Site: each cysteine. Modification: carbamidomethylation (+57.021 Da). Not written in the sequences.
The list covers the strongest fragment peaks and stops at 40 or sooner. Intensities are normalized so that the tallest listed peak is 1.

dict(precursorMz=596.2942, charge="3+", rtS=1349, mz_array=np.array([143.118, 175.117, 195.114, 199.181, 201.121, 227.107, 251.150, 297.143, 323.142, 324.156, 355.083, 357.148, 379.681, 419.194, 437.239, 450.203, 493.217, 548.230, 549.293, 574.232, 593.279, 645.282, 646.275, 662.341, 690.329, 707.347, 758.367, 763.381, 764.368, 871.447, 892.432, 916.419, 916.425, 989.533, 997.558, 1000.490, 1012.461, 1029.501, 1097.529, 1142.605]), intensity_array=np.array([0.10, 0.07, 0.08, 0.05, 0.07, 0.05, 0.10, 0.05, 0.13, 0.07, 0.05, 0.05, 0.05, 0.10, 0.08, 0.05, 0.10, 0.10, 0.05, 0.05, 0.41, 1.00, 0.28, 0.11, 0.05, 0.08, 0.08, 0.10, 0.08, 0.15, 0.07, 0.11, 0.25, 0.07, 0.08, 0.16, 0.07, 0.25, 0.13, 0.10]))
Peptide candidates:
1) HVQNNPPELIPEEDR (confidence 99%)
Modifications: none; Formula: C76H119N23O27; Calculated mass: 1785.8646 Da; Share of listed intensity explained: 67%; Bond coverage: 9 of 14; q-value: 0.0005; Protein match: Acetylornithine deacetylase (LOC101505292, A0A1S2YY53); Position in protein: 32-46; Measured neutral mass: 1785.861 Da; Order not shown by the fragments: H1-N5, E13-D14
Annotated peaks: y5 at 645.282, b5 at 593.279, b9 at 1029.501, b8 at 916.425, y8 at 1000.490, y7 at 871.447, y9 at 1097.529, y5^2 at 323.142, y3 at 419.194, y4 at 548.230, b10 at 1142.605, int. PP at 195.114, int. PPEL at 437.239, y6 at 758.367, y1 at 175.117, int. PPE at 324.156, b5^2 at 297.143, int. QNN at 357.148, y6^2 at 379.681, b8-17^2 at 450.203, b6 at 690.329

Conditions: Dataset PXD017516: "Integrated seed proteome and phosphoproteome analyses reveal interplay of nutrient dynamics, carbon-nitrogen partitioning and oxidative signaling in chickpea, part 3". Species: Cicer arietinum. Digestion of the proteins employed trypsin. The measurements were made on TripleTOF 6600.